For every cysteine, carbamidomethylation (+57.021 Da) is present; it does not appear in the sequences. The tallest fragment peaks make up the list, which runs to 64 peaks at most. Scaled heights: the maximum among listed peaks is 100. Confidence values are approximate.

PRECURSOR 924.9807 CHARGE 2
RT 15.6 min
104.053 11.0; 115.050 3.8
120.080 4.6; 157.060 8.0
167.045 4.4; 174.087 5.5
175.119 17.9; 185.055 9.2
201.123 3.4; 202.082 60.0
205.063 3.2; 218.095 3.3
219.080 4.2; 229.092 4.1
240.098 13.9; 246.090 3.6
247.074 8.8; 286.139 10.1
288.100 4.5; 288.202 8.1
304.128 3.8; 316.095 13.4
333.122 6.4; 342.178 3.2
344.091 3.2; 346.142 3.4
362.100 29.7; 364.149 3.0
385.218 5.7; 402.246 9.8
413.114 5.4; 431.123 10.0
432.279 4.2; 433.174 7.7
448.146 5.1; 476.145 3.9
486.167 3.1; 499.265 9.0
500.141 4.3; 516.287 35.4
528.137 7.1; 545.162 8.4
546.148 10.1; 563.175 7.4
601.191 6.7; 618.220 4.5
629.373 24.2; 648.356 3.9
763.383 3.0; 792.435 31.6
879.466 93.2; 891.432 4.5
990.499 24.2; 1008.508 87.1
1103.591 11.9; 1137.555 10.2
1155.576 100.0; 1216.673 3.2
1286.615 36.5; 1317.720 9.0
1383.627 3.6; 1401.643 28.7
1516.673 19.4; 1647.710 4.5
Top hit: DLGM(ox)VTILVQDTDTALK [90%]
Modifications: oxidation on M4 | Formula: C79H137N19O29S | Monoisotopic mass: 1847.9550 Da | Precursor error: -4.4 ppm | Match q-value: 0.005 | Precursor neutral mass: 1847.947 Da
Peak identities:
m/z 990.499: y9
m/z 1103.591: y10
m/z 104.053: M immonium
m/z 286.139: b3
m/z 1317.720: y12
m/z 433.174: b4
m/z 891.432: y8
m/z 432.279: y4
m/z 648.356: y6
m/z 201.123: a2
m/z 1216.673: y11
m/z 763.383: y7

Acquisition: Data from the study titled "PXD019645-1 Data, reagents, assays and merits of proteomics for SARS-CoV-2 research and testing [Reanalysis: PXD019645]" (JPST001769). Protein cleavage by trypsin. Note that the instrument was Orbitrap Fusion Lumos.